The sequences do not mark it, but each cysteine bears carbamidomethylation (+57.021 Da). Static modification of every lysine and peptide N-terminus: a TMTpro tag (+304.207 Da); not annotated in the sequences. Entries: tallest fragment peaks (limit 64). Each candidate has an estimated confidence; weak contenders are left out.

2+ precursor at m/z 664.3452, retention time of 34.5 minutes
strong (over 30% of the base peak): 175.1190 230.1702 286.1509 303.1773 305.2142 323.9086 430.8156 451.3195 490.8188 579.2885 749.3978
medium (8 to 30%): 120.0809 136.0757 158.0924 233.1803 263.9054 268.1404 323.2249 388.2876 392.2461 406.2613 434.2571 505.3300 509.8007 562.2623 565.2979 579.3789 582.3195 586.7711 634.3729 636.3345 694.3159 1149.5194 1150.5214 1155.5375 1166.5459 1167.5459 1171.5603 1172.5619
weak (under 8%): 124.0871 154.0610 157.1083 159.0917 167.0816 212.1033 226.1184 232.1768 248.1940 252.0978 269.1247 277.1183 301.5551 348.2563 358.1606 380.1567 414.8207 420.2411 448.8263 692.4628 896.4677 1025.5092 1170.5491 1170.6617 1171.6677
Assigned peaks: 175.1190 [y1 +R], 303.1773 [y2 +Q], 579.2885 [y4 +FE], 694.3159 [y5 +D], 392.2461 [b1 +S], 505.3300 [b2 +L], 634.3729 [b3 +E], 749.3978 [b4 +D], 896.4677 [b5 +F], 1025.5092 [b6 +E], 157.1083 [y1-18], 158.0924 [y1-17], 286.1509 [y2-17], 562.2623 [y4-17], 358.1606 [internal LED], 120.0809 [immonium F], 305.2142 [cleaved tag]
Interpretation: SLEDFEQR - 99%
PTMs: only the fixed ones | Error: +1.4 ppm | Matched intensity: 42% | Backbone bonds with an ion: 7 of 7 | Precursor neutral mass: 1326.676 Da

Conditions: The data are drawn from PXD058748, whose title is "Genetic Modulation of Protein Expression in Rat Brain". Sample species: Rattus norvegicus. Recorded for this sample: material: whole brain. Digestion enzyme: trypsin. Instrument and fragmentation method: Orbitrap Fusion, HCD.